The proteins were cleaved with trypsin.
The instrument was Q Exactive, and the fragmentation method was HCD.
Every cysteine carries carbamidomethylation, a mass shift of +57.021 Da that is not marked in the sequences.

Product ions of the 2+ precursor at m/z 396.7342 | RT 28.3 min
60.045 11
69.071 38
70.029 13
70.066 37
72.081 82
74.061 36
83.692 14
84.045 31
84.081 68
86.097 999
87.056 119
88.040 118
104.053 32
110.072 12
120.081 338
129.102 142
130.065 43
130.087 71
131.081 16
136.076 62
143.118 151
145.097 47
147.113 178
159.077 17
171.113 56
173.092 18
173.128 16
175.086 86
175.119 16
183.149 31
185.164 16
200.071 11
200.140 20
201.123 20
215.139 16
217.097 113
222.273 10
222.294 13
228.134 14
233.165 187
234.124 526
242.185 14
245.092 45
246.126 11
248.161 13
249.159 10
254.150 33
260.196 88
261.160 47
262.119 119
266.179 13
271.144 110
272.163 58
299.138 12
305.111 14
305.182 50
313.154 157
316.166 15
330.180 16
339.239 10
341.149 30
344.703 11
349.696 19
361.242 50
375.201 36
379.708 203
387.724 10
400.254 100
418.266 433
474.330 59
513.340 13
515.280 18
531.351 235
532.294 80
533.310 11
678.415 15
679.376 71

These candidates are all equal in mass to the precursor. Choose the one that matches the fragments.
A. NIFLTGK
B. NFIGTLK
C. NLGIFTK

NFIGTLK (B).

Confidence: 0.99
Annotation:
* 74.061 = immonium T
* 84.081 = immonium K-NH3
* 86.097 = immonium L/I
* 87.056 = a1
* 120.081 = immonium F
* 129.102 = y1-H2O
* 130.087 = y1-NH3
* 131.081 = int(GT-CO)
* 143.118 = int(IG-CO)
* 147.113 = y1
* 159.077 = int(GT)
* 171.113 = int(IG)
* 201.123 = y4-NH3^2+
* 215.139 = int(TL)
* 233.165 = int(FI-CO)
* 234.124 = a2
* 242.185 = y2-H2O
* 245.092 = b2-NH3
* 260.196 = y2
* 261.160 = int(FI)
* 262.119 = b2
* 266.179 = y5^2+
* 361.242 = y3
* 375.201 = b3
* 387.724 = p-H2O^2+
* 400.254 = y4-H2O
* 418.266 = y4
* 513.340 = y5-H2O
* 531.351 = y5
* 678.415 = y6